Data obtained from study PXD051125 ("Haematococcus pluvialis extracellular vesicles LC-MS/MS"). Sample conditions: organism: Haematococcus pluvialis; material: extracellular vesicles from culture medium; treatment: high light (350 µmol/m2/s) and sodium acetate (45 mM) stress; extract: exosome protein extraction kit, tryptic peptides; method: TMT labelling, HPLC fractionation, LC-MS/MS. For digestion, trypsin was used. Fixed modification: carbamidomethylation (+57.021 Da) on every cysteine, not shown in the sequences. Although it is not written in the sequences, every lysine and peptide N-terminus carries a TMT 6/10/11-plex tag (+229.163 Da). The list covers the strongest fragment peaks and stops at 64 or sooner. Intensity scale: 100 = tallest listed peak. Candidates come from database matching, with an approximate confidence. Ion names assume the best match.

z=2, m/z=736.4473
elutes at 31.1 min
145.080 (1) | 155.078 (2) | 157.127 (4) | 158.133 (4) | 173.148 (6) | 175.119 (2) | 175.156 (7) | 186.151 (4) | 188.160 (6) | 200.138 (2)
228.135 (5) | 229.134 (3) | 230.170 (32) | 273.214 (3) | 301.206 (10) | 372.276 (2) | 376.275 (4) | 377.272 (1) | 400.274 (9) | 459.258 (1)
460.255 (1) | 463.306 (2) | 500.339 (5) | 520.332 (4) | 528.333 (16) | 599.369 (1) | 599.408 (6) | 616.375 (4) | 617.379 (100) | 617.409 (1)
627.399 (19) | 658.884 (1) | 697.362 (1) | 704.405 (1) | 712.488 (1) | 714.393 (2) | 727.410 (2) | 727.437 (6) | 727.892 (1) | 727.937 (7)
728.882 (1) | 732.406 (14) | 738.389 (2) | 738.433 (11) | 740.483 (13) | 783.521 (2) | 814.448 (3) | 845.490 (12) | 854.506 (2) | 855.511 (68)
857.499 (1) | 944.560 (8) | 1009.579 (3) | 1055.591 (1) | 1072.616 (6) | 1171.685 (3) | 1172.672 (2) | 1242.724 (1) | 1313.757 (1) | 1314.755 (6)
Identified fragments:
y(1) +K: 376.275
y(2) +S: 463.306
y(3) +G: 520.332
y(4) +P: 617.379
y(5) +D: 732.406
y(6) +L: 845.490
y(7) +V: 944.560
y(8) +Q: 1072.616
y(9) +V: 1171.685
b(1) +A: 301.206
b(2) +V: 400.274
b(3) +Q: 528.333
b(4) +V: 627.399
b(5) +L: 740.483
b(6) +D: 855.511
b(8) +PG: 1009.579
y(4)-H2O: 599.369
y(5)-H2O: 714.393
y(8)-NH3: 1055.591
a(1): 273.214
a(2): 372.276
a(3): 500.339
a(4): 599.408
a(5): 712.488
parent-H2O 2+: 727.437
parent-NH3 2+: 727.937
int(VQ-CO): 200.138
int(VQ): 228.135
intact tag: 230.170
Likeliest peptide: AVQVLDPGSK 0.99
Monoisotopic mass: 1470.8812 Da | Precursor error: -0.8 ppm | Protein match: Phospholipid-transporting ATPase (HaLaN_07737, A0A699YX46)